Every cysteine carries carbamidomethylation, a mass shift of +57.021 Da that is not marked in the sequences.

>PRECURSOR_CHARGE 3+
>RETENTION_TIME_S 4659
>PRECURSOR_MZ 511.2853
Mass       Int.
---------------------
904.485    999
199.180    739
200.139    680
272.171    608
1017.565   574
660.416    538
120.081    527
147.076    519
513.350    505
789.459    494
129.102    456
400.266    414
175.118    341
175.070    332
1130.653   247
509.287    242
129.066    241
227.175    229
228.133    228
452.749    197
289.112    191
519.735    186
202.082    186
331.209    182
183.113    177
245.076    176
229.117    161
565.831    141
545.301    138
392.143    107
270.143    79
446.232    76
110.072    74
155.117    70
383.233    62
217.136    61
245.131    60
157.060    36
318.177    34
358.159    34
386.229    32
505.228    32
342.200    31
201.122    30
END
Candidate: SSNILLDEFLKPR
Match probability: 99%
Chemical formula: C69H114N18O21; Calculated monoisotopic mass: 1530.8406 Da; Precursor mass error: -4.3 ppm; Stretches of unproven order: none
Interpreted peaks: 120.081 Imm-F | 147.076 a2+ | 157.060 b2-H2O+ | 175.070 b2+ | 175.118 y1+ | 199.180 int IL-CO | 200.139 int NI-CO | 201.122 int LD-CO | 202.082 int SN | 227.175 int IL | 228.133 int NI | 229.117 int LD | 245.076 int DE | 272.171 y2+ | 289.112 b3+ | 342.200 int LLD | 358.159 int LDE | 386.229 y6-H2O++ | 392.143 int DEF | 400.266 y3+ | 452.749 y7++ | 505.228 int LDEF | 509.287 y8++ | 513.350 y4+ | 565.831 y9++ | 660.416 y5+ | 789.459 y6+ | 904.485 y7+ | 1017.565 y8+ | 1130.653 y9+

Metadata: Sample organism: Arabidopsis thaliana. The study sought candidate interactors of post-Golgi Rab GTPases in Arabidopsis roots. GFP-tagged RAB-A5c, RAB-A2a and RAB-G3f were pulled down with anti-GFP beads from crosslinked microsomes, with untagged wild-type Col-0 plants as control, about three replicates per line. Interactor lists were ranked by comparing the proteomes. The sample: strain: Col-0; material: roots; treatment: naphthyl acetic acid; dose: 5 µM; time: 3 days after treatment (17 days growth); medium: 0.3x Murashige and Skoog, 1% sucrose, liquid; extract: anti-GFP co-immunoprecipitation of crosslinked microsomes. The proteins were cleaved with trypsin. Data acquired on Q Exactive.